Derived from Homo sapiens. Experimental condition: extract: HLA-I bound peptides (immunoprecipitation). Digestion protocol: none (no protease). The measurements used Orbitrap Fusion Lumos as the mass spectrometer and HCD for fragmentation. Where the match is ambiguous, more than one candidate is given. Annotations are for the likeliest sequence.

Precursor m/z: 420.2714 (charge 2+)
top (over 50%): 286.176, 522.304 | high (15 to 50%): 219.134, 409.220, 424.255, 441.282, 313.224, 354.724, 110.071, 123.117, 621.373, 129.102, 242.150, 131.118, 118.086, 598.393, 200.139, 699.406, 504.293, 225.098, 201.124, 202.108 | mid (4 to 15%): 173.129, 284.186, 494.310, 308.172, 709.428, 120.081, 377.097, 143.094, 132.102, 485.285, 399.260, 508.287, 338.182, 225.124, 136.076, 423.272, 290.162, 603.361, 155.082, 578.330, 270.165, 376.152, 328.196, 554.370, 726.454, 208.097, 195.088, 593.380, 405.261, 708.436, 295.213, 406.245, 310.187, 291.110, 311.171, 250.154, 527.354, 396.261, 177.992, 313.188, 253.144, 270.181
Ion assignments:
* 132.102 = y1 +L
* 286.176 = y3 +PG
* 399.260 = y4 +I
* 527.354 = y5 +K
* 598.393 = y6 +A
* 726.454 = y7 +Q
* 242.150 = b2 +IQ
* 313.188 = b3 +A
* 441.282 = b4 +K
* 554.370 = b5 +I
* 708.436 = b7 +PG
* 354.724 = b7(2+)
* 709.428 = y7-NH3
* 225.124 = b2-NH3
* 423.272 = b4-H2O
* 424.255 = b4-NH3
* 313.224 = int AKI
* 328.196 = int QAK
* 396.261 = int KIPG
Ranked matches:
1. IQAKIPGL: more likely than not
2. IQAKLPGI: less likely
The I/L forms fit the peaks equally well.
Observed mass: 838.528 Da